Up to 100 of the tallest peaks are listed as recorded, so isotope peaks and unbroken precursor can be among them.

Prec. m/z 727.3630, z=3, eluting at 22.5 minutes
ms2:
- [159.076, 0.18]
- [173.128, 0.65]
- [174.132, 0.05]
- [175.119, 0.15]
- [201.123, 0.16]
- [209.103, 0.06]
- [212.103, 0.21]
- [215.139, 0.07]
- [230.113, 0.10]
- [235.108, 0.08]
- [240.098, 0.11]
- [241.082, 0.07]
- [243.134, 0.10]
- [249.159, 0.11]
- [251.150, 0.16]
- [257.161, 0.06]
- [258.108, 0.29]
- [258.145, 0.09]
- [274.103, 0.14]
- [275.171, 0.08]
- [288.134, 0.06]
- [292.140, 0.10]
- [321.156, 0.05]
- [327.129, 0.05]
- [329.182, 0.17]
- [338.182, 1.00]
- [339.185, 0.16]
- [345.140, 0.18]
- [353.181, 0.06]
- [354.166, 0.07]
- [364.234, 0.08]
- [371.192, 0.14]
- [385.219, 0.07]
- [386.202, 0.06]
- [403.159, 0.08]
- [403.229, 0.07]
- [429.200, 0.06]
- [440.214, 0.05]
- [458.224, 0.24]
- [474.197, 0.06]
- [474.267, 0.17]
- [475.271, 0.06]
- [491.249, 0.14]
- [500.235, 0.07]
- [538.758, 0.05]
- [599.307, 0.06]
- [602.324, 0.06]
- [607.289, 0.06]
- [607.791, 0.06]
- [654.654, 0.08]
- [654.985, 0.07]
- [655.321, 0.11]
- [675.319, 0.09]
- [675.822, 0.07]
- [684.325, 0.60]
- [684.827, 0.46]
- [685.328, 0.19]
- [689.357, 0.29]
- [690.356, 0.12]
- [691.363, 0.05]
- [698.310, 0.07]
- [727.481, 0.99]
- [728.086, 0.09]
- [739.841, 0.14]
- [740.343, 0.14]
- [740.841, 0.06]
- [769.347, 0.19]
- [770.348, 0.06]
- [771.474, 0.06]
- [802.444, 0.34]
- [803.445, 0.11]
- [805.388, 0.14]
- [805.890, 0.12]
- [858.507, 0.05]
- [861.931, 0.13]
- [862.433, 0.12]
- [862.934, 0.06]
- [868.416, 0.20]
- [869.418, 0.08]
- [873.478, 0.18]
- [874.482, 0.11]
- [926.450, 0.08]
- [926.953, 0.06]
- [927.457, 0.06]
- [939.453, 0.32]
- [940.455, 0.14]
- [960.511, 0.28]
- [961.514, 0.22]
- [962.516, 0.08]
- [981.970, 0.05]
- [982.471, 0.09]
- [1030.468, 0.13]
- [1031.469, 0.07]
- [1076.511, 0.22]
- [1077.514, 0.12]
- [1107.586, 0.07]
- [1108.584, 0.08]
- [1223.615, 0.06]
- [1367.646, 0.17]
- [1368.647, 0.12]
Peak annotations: a2 (173.128); a2 iso1 (174.132); y1 (175.119); b2 (201.123); int HA (209.103); int EI-CO (215.139); int QE-CO (230.113); int QE-H2O (240.098); int EI (243.134); int QE (258.108); int PGH (292.140); y2-NH3 (321.156); b3 (329.182); y2 (338.182); y2 iso1 (339.185); int IQE-H2O (353.181); int IQE (371.192); int PGHH (429.200); b4-H2O (440.214); b4 (458.224); int PGHHA (500.235); y10 2+ (538.758); int PGHHAV (599.307); y11 2+ (607.289); y11 2+ iso1 (607.791); y13-H2O 2+ (675.319); y13-H2O 2+ iso1 (675.822); y13 2+ (684.325); y13 2+ iso1 (684.827); y13 2+ iso2 (685.328); y6 (698.310); y14-H2O 2+ (739.841); y14-H2O 2+ iso1 (740.343); y14-H2O 2+ iso2 (740.841); y7 (769.347); y7 iso1 (770.348); y15 2+ (805.388); y15 2+ iso1 (805.890); y16 2+ (861.931); y16 2+ iso1 (862.433); y16 2+ iso2 (862.934); y8 (868.416); y8 iso1 (869.418); y17 2+ (926.450); y17 2+ iso1 (926.953); y17 2+ iso2 (927.457); y9 (939.453); y9 iso1 (940.455); y18-NH3 2+ (981.970); y18-NH3 2+ iso1 (982.471); y10 (1076.511); y10 iso1 (1077.514); b11-H2O (1223.615); y13 (1367.646); y13 iso1 (1368.647)
Rank 1: SIQEIIEPGHHAVATSGDYR
Confidence: 0.99
Modifications: none | Elemental formula: C94H146N28O32 | Calculated monoisotopic mass: 2179.0658 Da | Bonds covered: 13 of 19 | Protein: FAD:protein FMN transferase (VSAL_I0955, B6EIC9) | Observed mass: 2179.067 Da

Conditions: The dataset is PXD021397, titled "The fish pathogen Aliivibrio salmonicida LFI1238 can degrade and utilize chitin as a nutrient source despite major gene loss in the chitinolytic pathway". The biological source of the sample is Aliivibrio salmonicida LFI1238. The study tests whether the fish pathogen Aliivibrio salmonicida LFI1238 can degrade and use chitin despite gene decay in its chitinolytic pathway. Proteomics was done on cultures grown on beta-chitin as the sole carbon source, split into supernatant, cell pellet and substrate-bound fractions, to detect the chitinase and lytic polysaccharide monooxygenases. Conditions of this sample: strain: LFI1238; medium: minimal medium with 1% beta-chitin as sole carbon source; time: mid-exponential phase. The digest was prepared with trypsin. MS instrument: Q Exactive | fragmentation: HCD.